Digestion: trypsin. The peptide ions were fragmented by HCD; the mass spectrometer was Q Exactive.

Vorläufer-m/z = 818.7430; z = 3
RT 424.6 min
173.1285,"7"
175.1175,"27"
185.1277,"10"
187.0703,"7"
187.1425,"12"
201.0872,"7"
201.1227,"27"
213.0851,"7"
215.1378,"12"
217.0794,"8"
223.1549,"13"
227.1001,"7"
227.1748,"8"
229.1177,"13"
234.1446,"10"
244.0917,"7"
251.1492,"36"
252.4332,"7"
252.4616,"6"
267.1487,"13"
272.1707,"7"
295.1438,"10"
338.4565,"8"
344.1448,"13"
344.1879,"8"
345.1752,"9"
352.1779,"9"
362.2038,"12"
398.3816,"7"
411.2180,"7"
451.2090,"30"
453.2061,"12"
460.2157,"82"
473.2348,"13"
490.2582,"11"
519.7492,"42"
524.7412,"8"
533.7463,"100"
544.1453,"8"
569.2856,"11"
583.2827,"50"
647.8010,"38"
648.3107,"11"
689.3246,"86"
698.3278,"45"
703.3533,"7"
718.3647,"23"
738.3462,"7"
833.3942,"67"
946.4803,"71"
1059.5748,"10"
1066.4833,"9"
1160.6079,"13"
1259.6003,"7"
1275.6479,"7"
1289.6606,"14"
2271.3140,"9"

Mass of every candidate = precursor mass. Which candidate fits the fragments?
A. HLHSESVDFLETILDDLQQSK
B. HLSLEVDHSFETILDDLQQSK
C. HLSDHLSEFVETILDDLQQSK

HLSDHLSEFVETILDDLQQSK, listed as C.

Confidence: high, 99%
Ions assigned: 173.13 (internal LS-CO) | 187.14 (internal TI-CO) | 201.12 (internal LS) | 215.14 (internal TI) | 217.08 (internal SE) | 223.15 (a2) | 227.17 (internal IL) | 229.12 (internal VE) | 234.14 (y2) | 251.15 (b2) | 344.14 (internal LDD) | 344.19 (y3-H2O) | 345.18 (y3-NH3) | 352.18 (b6²⁺) | 362.20 (y3) | 451.21 (b8-H2O²⁺) | 453.21 (b4) | 460.22 (b8²⁺) | 473.23 (y4-NH3) | 490.26 (y4) | 524.74 (b9-H2O²⁺) | 533.75 (b9²⁺) | 583.28 (b10²⁺) | 647.80 (b11²⁺) | 689.32 (b12-H2O²⁺) | 698.33 (b12²⁺) | 703.35 (b6) | 718.36 (y6) | 833.39 (y7) | 946.48 (y8) | 1059.57 (y9) | 1066.48 (b9) | 1160.61 (y10) | 1289.66 (y11)